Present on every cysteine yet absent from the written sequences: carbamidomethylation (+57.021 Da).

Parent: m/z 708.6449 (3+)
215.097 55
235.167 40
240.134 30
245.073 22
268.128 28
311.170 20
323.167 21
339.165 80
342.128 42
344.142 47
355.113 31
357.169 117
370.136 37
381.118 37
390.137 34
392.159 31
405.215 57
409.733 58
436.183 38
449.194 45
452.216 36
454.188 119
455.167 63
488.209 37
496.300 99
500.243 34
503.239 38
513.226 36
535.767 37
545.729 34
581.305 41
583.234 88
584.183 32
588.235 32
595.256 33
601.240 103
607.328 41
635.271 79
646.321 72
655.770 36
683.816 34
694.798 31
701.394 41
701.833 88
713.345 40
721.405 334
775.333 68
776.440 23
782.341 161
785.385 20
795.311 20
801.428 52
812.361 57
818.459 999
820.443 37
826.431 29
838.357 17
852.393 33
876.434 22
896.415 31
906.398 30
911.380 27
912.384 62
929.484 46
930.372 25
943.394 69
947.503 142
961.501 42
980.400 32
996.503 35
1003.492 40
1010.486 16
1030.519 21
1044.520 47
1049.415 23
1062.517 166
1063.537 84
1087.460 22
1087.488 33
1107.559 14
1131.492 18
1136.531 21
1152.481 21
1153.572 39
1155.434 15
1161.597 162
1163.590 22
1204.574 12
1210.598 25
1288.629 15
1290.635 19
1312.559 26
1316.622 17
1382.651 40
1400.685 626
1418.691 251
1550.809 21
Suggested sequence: FAGLEMYGGLSSEFWCNR, strong
Mods: only the fixed ones
Formula: C95H134N24O28S2
Calculated monoisotopic mass: 2122.9241 Da
Share of listed intensity explained: 7%
Cleavages seen: 5 of 17
Protein match: Acrosin-binding protein (Acrbp, Q3V140)
Taxon: Mus musculus
Explained peaks:
| m/z | ion |
|---|---|
| 449.194 | y3 +CNR |
| 635.271 | y4 +W |
| 782.341 | y5 +F |
| 911.380 | y6 +E |
| 1312.559 | y11 |
| 812.361 | b7 |
| 980.400 | y7-H2O |
| 500.243 | b5-H2O |

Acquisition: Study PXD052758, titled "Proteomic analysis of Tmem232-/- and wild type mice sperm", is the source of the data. This sample is of Mus musculus origin. Conditions of this sample: material: sperm from caudal epididymis; time: 8 weeks old; multiplexed genotypes: Tmem232 knockout and wild type. Protease used: trypsin. For these measurements the instrument was timsTOF Pro. Fragments with a clear isotope pattern were recalculated as singly charged ions.